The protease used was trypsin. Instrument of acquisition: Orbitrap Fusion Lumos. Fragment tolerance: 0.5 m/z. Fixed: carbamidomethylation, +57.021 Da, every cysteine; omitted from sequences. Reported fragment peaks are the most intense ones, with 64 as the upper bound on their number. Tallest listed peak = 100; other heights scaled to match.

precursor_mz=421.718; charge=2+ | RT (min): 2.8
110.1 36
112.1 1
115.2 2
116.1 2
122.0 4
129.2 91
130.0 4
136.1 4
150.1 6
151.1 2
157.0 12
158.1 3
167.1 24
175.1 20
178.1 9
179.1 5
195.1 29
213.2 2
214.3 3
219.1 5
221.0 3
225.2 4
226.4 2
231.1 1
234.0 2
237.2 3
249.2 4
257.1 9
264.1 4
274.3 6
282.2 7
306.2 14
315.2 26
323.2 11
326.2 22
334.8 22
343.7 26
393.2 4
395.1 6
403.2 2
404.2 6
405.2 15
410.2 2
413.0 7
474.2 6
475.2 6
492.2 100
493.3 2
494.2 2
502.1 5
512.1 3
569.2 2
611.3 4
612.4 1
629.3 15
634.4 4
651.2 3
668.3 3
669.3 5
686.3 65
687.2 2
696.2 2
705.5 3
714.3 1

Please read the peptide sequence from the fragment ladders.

Precursor m/z 421.718, charge 2+, neutral mass 841.421 Da.

y series, C-terminal end first, starting from the mass of water plus a proton (19.018):
y1 175.1: +156.1 = R
y2 274.3: +99.2 = V
y3 405.2: +130.9 = M
y4 492.2: +87.0 = S
y5 629.3: +137.1 = H
y6 686.3: +57.0 = G
Between the last y ion and the whole peptide (MH+): 156.1 = tentatively R, or G + V, order unknown

Together the steps give <gap 156.1>GHSMVR, with each open stretch written as its mass.

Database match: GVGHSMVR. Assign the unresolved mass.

GV weighs 156.090, for the gap of 156.1.
The peptide's calculated mass is 841.423 Da.

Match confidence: very high, 99%
Annotated peaks: 110.1 -> imm. H, 129.2 -> a_2, 157.0 -> b_2, 175.1 -> y_1, 257.1 -> y_2-NH3, 274.3 -> y_2, 306.2 -> y_5-H2O²⁺, 315.2 -> y_5²⁺, 323.2 -> a_4, 334.8 -> b_7²⁺ or y_6-H2O²⁺, 343.7 -> y_6²⁺, 393.2 -> y_7²⁺, 405.2 -> y_3, 410.2 -> a_5, 474.2 -> y_4-H2O, 492.2 -> y_4, 493.3 -> y_4 iso1, 611.3 -> y_5-H2O, 612.4 -> y_5-H2O iso1, 629.3 -> y_5, 669.3 -> y_6-NH3, 686.3 -> y_6, 687.2 -> y_6 iso1